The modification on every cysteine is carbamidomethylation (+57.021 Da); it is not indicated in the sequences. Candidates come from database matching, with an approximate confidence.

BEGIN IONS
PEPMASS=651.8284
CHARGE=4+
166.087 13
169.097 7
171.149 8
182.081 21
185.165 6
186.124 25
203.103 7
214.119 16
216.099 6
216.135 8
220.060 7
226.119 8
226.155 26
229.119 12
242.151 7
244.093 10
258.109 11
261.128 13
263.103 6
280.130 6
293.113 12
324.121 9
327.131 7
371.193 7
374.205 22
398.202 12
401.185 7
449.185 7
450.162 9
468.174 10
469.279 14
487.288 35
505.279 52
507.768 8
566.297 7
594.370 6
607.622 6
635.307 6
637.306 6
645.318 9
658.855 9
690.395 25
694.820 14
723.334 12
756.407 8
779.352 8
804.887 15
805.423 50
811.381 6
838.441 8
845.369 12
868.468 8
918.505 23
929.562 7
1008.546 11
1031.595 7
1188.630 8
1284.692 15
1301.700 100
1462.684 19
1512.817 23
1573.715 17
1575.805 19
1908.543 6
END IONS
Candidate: GKTEENKNLDSGN(deam)GQLIDGKPKNF (0.95)
Mods: deamidation on N13; Elemental formula: C110H178N32O41; Monoisotopic mass: 2603.2827 Da; Backbone bonds with an ion: 12 of 23; Taxon: Caenorhabditis elegans
Peaks accounted for:
166.087: y1
169.097: b2-NH3
186.124: b2
263.103: y2-NH3
280.130: y2
398.202: b4-H2O
505.279: y4
507.768: b9²⁺
637.306: b12²⁺
690.395: y6
694.820: b13²⁺
723.334: b14²⁺
805.423: y7
918.505: y8
1031.595: y9
1573.715: b15

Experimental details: Source species: Caenorhabditis elegans. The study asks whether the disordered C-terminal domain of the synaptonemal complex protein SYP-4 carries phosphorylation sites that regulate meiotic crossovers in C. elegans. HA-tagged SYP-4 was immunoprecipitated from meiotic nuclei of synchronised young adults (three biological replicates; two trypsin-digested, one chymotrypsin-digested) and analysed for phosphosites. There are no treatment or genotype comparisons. Conditions of this sample: strain: syp-4::ha(ie29); gfp::cosa-1(meIs8); genotype: HA-tagged SYP-4, GFP-tagged COSA-1; material: meiotic nuclei from germline; time: young adult (48 hours after L1); medium: peptone-enriched nematode growth medium with E. coli OP50; treatment: bait: anti-HA antibody (SYP-4::HA); extract: anti-HA immunoprecipitation, in-gel digestion. Proteolysis was carried out with chymotrypsin.